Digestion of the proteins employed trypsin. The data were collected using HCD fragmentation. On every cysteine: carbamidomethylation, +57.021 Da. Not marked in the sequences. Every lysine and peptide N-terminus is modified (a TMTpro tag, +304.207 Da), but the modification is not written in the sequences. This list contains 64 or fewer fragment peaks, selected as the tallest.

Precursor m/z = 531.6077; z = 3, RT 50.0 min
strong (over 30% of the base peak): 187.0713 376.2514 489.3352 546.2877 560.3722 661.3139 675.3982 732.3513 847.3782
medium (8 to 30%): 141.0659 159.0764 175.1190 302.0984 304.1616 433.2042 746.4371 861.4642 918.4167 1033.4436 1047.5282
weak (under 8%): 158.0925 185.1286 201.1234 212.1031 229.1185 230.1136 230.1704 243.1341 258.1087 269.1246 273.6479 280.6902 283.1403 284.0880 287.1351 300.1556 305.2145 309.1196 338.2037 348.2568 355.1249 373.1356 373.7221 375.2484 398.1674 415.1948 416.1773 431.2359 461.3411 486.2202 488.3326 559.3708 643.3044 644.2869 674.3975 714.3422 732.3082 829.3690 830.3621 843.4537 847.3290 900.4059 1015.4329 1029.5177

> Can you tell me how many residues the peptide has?
12 residues long.

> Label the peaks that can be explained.
y1 +R 175.1190
y2 +E 304.1616
y3 +E 433.2042
y4 +L 546.2877
y4^2+ 273.6479
y5 +D 661.3139
y6 +A 732.3513
y7 +D 847.3782
y8 +A 918.4167
y9 +D 1033.4436
b1 +A 376.2514
b2 +L 489.3352
b3 +A 560.3722
b4 +D 675.3982
b5 +A 746.4371
b6 +D 861.4642
b8 +AD 1047.5282
y1-17 158.0925
y2-17 287.1351
y3-18 415.1948
y3-17 416.1773
y5-18 643.3044
y5-17 644.2869
y6-18 714.3422
y7-18 829.3690
y8-18 900.4059
y9-18 1015.4329
b6-18 843.4537
b8-18 1029.5177
a1 348.2568
a2 461.3411
internal AD-28 159.0764
internal LA 185.1286
internal AD 187.0713
internal DL-28 201.1234
internal DL 229.1185
internal LE 243.1341
internal ADA 258.1087
internal LAD 300.1556
internal DAD 302.0984
internal ADAD 373.1356
intact tag 305.2145

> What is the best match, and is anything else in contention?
{"ALADADADLEER": "99%"}

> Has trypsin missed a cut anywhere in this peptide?
Zero missed sites.